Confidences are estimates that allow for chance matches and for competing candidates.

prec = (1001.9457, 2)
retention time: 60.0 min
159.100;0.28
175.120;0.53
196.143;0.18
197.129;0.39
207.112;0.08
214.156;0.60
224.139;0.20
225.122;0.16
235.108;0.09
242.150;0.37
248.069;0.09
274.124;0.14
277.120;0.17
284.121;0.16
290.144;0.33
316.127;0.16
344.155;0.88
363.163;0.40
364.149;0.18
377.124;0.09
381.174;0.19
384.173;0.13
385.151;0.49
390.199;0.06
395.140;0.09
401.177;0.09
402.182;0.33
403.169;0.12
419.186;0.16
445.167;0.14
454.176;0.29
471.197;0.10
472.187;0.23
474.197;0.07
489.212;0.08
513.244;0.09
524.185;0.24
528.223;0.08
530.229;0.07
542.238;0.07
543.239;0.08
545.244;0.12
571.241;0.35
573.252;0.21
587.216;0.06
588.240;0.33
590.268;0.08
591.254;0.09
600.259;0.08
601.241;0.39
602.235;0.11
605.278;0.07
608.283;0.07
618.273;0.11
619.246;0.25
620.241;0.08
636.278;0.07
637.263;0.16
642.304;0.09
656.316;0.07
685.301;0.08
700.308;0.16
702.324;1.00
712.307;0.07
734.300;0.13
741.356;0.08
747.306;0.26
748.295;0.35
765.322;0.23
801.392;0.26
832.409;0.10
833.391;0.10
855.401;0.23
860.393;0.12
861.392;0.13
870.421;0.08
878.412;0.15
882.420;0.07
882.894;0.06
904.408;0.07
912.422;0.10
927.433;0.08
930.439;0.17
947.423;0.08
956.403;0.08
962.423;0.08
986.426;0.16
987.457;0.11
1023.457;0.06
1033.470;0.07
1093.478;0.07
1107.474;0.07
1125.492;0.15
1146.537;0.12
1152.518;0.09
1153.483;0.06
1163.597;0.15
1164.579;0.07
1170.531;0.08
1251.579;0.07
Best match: unknown

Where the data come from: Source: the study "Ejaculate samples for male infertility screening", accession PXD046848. Origin (species): Homo sapiens. Sample conditions: material: seminal plasma; clinical group: healthy normozoospermic fertile. Peptides were produced with trypsin as the protease. Instrument: Q Exactive HF.